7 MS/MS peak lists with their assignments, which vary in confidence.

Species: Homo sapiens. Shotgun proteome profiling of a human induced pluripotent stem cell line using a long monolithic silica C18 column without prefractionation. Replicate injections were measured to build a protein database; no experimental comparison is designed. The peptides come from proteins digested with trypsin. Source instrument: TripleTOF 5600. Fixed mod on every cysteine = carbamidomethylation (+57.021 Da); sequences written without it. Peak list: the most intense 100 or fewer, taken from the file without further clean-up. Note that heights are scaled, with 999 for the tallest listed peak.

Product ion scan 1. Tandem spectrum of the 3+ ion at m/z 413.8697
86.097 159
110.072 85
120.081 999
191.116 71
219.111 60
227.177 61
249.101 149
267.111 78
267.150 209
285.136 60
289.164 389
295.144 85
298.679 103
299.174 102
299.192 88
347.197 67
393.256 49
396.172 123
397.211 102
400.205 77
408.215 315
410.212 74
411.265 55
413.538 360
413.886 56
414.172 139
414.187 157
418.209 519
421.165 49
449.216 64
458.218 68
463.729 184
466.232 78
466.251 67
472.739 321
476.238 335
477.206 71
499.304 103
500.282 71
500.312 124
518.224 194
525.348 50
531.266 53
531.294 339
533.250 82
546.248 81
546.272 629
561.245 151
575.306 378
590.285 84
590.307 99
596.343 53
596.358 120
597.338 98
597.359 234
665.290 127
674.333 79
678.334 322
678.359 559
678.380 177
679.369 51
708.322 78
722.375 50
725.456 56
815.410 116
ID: AFSDPFVEAEK
Confidence: 0.75
Measured neutral mass: 1238.587 Da
Assignments:
y3 347.20
y4 476.24
y5 575.31
y6 722.38
y7 2+ 410.21
b2 219.11
b4 421.17
b5 518.22
b6 665.29
y4-H2O 458.22
a2 191.12
Imm-F 120.08

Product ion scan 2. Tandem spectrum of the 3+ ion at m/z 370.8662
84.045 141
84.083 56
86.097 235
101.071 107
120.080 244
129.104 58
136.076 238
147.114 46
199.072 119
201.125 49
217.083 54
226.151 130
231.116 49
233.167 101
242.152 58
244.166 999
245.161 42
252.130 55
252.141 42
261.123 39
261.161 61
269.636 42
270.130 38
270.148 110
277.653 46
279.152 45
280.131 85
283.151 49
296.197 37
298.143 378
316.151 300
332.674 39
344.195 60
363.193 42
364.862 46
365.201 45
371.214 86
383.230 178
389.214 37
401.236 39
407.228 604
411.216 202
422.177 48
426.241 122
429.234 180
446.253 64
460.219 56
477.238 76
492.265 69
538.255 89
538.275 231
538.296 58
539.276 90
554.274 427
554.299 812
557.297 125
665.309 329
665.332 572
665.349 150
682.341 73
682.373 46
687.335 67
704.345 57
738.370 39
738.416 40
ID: ESVLQFYPK
Confidence: 0.99
Calculated monoisotopic mass: 1109.5757 Da | Measured neutral mass: 1109.577 Da | Stretches of unproven order: E1-S2
Assignments:
y1 147.11
y2 244.17
y3 407.23
y4 554.30
y4 2+ 277.65
b2 217.08
b3 316.15
b4 429.23
b5 557.30
y1-H2O 129.10
y5-NH3 665.33
b2-H2O 199.07
b3-H2O 298.14
b6-NH3 687.34
prec-H2O 3+ 364.86
int(LQ) 242.15
int(YP) 261.12
Imm-E-H2O 84.05
Imm-L/I 86.10
Imm-Q 101.07
Imm-F 120.08
Imm-Y 136.08

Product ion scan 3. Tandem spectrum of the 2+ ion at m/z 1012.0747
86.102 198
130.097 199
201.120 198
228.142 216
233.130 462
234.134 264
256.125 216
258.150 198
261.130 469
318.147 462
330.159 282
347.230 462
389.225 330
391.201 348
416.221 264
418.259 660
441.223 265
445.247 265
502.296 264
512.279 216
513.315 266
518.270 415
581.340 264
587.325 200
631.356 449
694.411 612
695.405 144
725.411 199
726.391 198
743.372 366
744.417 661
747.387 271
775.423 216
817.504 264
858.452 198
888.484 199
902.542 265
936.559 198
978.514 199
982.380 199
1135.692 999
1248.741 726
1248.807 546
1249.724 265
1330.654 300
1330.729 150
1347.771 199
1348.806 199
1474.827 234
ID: TGVTGPYVLGTGLILYALSK
Confidence: 0.90
Calculated monoisotopic mass: 2022.1401 Da | Measured neutral mass: 2022.135 Da | Stretches of unproven order: T1-V3, T4-G5, P6-V8, G10-I14, L18-K20
Assignments:
y3 347.23
y4 418.26
y5 581.34
y6 694.41
y11 1135.69
y12 1248.74
b3 258.15
b5 416.22
b9 888.48
int(GPY) 318.15

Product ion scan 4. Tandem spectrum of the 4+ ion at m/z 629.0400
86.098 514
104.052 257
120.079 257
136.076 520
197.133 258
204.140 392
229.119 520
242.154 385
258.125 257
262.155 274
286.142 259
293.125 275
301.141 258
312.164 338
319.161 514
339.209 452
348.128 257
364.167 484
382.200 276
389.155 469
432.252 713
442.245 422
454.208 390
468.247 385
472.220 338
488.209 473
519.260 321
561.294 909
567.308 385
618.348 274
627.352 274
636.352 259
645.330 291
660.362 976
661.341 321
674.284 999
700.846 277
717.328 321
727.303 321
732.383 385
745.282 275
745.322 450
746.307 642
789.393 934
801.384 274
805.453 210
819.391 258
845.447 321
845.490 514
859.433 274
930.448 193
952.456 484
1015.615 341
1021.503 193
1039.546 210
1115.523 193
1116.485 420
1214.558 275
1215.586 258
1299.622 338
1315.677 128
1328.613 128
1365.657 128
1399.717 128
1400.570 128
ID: LCDVGEAIQEVMESYEVEIDGK
Confidence: 0.98
Calculated monoisotopic mass: 2512.1349 Da | Measured neutral mass: 2512.131 Da | Stretches of unproven order: L1-D3, G5-E6, I8-E10, M12-S14, D20-K22
Assignments:
y3 319.16
y4 432.25
y5 561.29
y6 660.36
y7 789.39
y8 952.46
b3 389.16
b4 488.21
b6 674.28
b7 745.32
b10 1115.52
b11 1214.56
y9-H2O 1021.50
y14-H2O 2+ 819.39
b7-H2O 727.30
b12-NH3 1328.61
a7 717.33
int(VGE) 286.14
Imm-L/I 86.10
Imm-M 104.05
Imm-Y 136.08

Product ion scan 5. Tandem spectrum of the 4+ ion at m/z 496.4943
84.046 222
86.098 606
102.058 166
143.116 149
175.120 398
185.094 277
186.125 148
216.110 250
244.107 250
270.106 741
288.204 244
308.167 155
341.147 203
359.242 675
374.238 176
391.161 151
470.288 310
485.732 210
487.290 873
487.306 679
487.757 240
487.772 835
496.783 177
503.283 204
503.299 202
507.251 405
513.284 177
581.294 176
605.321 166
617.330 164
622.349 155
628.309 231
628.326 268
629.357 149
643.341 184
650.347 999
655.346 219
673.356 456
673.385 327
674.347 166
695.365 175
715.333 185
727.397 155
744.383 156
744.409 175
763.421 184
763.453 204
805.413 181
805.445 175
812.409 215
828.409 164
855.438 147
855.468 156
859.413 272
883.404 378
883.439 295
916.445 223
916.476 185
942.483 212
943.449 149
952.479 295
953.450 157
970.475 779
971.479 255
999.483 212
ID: GWLRDPSASPGDAGEQAIR
Confidence: 0.99
Calculated monoisotopic mass: 1981.9606 Da | Measured neutral mass: 1981.948 Da | Stretches of unproven order: G1-W2, L3-R4, P6-S7, G14-E15
Assignments:
y1 175.12
y2 288.20
y3 359.24
y4 487.31
y6 673.36
y7 744.41
y8 859.41
y9 916.45
y10 2+ 507.25
b2 244.11
b4 513.28
b5 628.33
b7 812.41
b8 883.44
b9 970.48
b9 2+ 485.73
y6-H2O 655.35
b9-H2O 952.48
b9-NH3 953.45
a2 216.11
a9 942.48
int(PGD) 270.11
int(PGDA) 341.15
Imm-E-H2O 84.05
Imm-L/I 86.10
b9 M+1 971.48

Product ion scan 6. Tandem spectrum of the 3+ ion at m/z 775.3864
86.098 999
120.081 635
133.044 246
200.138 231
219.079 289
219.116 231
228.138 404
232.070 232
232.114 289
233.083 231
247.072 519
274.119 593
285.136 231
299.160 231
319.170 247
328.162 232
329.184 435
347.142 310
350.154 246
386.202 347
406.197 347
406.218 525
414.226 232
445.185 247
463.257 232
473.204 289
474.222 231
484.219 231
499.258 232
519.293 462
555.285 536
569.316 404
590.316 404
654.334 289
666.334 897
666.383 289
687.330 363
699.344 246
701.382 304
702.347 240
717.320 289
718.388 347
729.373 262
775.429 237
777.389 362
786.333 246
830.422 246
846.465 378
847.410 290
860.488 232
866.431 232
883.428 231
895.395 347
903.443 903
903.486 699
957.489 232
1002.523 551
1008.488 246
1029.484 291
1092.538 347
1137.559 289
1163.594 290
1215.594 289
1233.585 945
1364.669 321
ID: GSFINISQMIACVGQQAISGSR
Confidence: 0.90
Calculated monoisotopic mass: 2323.1413 Da | Measured neutral mass: 2323.137 Da | Stretches of unproven order: G1-N5, I6-Q8, M9-I10, A11-C12, V13-Q15, G20-R22
Assignments:
y3 319.17
y4 406.20
y5 519.29
y6 590.32
y7 718.39
y10 1002.52
y12 1233.59
y17 2+ 903.44
b8 847.41
y12-H2O 1215.59
y19-NH3 2+ 1008.49
b3-H2O 274.12
b7-NH3 702.35
int(CVGQ) 445.19
Imm-L/I 86.10
Imm-F 120.08

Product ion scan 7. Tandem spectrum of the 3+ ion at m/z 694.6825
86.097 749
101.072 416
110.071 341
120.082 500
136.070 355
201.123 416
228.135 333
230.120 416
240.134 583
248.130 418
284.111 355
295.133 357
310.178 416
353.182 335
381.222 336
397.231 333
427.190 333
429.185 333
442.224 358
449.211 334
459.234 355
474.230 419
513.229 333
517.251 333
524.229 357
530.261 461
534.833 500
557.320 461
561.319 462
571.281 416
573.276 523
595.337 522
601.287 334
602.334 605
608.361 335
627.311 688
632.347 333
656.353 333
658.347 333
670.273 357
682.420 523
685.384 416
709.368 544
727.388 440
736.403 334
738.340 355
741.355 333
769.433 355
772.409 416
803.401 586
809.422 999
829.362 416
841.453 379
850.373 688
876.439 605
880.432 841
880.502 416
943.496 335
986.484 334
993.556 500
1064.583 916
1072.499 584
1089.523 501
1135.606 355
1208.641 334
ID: MIDNVYNPAAIAVDWVYK
Confidence: 0.90
Calculated monoisotopic mass: 2081.0292 Da | Measured neutral mass: 2081.026 Da | Stretches of unproven order: M1-V5, Y6-N7, I11-A12, V13-D14, W15-V16, Y17-K18
Assignments:
y2 310.18
y4 595.34
y6 809.42
y8 993.56
y9 1064.58
y10 1135.61
b5 573.28
b7 850.37
b10 1089.52
b10-NH3 1072.50
Imm-L/I 86.10